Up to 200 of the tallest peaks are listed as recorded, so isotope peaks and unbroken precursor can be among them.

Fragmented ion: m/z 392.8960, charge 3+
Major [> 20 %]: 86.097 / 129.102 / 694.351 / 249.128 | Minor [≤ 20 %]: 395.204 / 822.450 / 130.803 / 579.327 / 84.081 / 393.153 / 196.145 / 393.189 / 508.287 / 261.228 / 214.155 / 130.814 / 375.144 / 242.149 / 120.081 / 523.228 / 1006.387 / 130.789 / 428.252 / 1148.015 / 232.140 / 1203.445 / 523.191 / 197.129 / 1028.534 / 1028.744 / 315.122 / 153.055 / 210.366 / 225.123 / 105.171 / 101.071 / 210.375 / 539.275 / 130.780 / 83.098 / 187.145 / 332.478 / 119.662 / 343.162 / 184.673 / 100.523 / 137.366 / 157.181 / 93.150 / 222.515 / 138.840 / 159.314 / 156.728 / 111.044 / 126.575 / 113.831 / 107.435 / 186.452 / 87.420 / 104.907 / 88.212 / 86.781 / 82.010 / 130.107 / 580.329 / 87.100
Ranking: {"IQIKDAIGRY": "99%"}
Formula: C53H89N15O15
Calculated mass: 1175.6663 Da
Error: -0.1 ppm
Bonds covered: 6 of 9
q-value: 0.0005
Source protein: Threonine--tRNA ligase 1, cytoplasmic (TARS1, P26639)
Position in protein: 546-555
Ion assignments: y3 = 395.20; y4 = 508.29; y5 = 579.33; y6 = 694.35; y7 = 822.45; b2 = 242.15; b2-NH3 = 225.12; a2 = 214.16; internal-IKDA = 428.25; immonium K-NH3 = 84.08; immonium L/I = 86.10; immonium Q = 101.07; immonium L/I isotope = 87.10; y5 isotope = 580.33

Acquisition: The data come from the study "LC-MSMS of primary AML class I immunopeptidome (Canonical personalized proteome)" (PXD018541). The material is from Homo sapiens. Experimental condition: material: leukemic blasts; clinical group: acute myeloid leukemia; extract: MHC class I peptides. Sample preparation did not include digestion with a protease. Data acquired on Q Exactive HF.